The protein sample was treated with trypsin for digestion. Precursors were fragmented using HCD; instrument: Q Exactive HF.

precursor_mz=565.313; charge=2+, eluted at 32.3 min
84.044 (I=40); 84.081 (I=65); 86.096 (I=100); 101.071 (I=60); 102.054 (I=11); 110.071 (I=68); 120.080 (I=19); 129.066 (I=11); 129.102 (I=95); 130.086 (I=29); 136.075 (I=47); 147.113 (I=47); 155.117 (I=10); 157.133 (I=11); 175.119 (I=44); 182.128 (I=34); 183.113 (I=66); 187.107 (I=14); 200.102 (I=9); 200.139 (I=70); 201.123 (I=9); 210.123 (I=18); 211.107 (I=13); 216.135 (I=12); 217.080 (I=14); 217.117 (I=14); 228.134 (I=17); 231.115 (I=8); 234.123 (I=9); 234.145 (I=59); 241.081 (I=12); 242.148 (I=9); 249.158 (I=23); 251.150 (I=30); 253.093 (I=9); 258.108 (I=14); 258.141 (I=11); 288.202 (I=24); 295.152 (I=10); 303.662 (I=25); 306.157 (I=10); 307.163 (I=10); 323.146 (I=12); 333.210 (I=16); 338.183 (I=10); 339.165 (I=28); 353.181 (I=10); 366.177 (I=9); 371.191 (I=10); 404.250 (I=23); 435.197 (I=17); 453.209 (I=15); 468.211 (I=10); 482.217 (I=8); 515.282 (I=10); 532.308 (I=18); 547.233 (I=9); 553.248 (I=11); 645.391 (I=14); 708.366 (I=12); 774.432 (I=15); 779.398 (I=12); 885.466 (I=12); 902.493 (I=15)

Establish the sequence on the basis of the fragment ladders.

Since the precursor at m/z 565.313 has charge 2+, its neutral mass is 1128.611 Da.

With water plus a proton (19.018) as the starting point, the y ladder from the C-terminus reads:
y1 147.113: +128.095 = K
y2 234.145: +87.032 = S
y3 333.210: +99.065 = V
y4 404.250: +71.040 = A
y5 532.308: +128.058 = Q
y6 645.391: +113.083 = L/I
y7 774.432: +129.041 = E
y8 902.493: +128.061 = Q
Whole peptide (MH+) minus the last y ion: 227.13 = a gap, perhaps A + R, or L/I + N, or Q + V

Sequence with mass gaps: <gap 227.13>QELQAVSK. Leu and Ile weigh the same, so both are written L.

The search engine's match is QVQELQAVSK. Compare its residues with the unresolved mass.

227.13: QV, 227.127 by calculation
Calculated mass 1128.614 Da; observed 1128.611 Da.

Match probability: 0.99
Labelled peaks: 84.044 -> Imm-E-H2O, 84.081 -> Imm-K-NH3, 86.096 -> Imm-L/I, 101.071 -> a1, 102.054 -> Imm-E, 129.102 -> y1-H2O, 130.086 -> y1-NH3, 147.113 -> y1, 187.107 -> internal VS, 200.102 -> internal QA, 200.139 -> a2, 210.123 -> b2-H2O, 211.107 -> b2-NH3, 216.135 -> y2-H2O, 217.117 -> y2-NH3, 228.134 -> b2, 234.145 -> y2, 242.148 -> internal LQ, 258.108 -> internal QE, 258.141 -> y5-NH3(2+), 333.210 -> y3, 338.183 -> b3-H2O, 339.165 -> b3-NH3, 353.181 -> internal QEL-H2O, 371.191 -> internal QEL, 404.250 -> y4, 468.211 -> b4-NH3, 515.282 -> y5-NH3, 532.308 -> y5, 645.391 -> y6, 708.366 -> b6-H2O, 774.432 -> y7, 779.398 -> b7-H2O, 885.466 -> y8-NH3, 902.493 -> y8